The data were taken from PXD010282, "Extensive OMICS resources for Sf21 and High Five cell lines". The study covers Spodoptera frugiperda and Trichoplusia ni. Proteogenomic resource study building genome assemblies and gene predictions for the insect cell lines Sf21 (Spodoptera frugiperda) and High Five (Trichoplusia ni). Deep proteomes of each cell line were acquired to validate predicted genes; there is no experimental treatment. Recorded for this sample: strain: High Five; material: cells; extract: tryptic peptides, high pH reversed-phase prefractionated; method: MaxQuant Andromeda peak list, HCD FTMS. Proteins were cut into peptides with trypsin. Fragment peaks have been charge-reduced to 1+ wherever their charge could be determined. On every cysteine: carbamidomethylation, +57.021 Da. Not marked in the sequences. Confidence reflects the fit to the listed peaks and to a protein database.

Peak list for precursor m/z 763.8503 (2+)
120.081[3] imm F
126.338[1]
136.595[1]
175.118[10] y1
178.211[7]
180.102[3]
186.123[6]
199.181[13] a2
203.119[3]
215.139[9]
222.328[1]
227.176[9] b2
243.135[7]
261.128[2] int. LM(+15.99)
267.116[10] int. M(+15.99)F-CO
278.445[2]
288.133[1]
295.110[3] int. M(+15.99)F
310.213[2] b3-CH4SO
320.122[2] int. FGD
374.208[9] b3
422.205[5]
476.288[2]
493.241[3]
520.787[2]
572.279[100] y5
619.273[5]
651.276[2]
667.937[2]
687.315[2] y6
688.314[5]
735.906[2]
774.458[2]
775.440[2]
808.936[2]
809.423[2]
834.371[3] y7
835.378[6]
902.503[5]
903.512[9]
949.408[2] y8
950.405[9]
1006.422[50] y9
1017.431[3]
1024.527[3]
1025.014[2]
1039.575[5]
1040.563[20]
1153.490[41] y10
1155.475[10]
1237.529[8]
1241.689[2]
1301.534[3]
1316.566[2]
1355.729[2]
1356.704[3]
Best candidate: LLM(+15.99)FGDFDPQGDR (secure)
Modified residues: oxidation on M3
Chemical formula: C67H99N17O22S
Calculated mass: 1525.6871 Da
Backbone bonds with an ion: 8 of 12
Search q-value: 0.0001
Source protein: Low molecular weight phosphotyrosine protein phosphatase (LOC113501879, A0A7E5WE74)
Protein positions: 111-123
Taxon: Trichoplusia ni